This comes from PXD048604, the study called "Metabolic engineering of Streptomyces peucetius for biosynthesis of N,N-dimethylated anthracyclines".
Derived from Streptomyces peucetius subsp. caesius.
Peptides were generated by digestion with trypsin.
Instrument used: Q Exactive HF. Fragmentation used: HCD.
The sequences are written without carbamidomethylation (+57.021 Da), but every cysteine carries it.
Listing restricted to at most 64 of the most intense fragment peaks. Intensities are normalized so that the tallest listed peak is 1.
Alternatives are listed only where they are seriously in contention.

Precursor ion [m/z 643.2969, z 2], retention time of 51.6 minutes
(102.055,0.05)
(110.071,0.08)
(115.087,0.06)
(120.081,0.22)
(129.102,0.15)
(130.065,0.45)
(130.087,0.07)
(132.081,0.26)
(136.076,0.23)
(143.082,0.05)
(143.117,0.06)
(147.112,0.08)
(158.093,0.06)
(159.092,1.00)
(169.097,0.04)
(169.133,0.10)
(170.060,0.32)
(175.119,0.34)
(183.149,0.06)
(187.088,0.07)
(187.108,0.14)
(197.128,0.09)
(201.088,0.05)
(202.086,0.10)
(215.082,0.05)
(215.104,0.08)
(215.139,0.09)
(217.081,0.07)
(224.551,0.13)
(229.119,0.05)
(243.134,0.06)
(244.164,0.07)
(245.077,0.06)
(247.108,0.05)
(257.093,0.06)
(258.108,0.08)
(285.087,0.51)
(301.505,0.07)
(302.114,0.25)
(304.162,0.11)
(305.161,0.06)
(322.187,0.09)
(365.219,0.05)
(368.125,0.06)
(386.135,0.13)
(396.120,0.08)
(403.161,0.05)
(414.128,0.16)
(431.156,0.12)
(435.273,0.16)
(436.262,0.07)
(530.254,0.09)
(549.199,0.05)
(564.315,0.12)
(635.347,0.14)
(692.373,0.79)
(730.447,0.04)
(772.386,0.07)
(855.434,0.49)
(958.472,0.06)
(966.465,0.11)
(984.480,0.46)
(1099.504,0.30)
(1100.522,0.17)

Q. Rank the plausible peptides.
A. WDEYGAELFR
Probability correct: 0.99

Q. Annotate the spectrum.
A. 175.119 [y1], 322.187 [y2], 435.273 [y3], 564.315 [y4], 635.347 [y5], 692.373 [y6], 855.434 [y7], 984.480 [y8], 1099.504 [y9], 302.114 [b2], 431.156 [b3], 158.093 [y1-NH3], 305.161 [y2-NH3], 966.465 [y8-H2O], 403.161 [a3], 201.088 [int. AE], 215.139 [int. EL-CO], 217.081 [int. DE-CO], 243.134 [int. EL], 245.077 [int. DE], 258.108 [int. GAE], 102.055 [immonium E], 120.081 [immonium F], 136.076 [immonium Y], 159.092 [immonium W]

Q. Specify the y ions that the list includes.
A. y1, y2, y3, y4, y5, y6, y7, y8 and y9.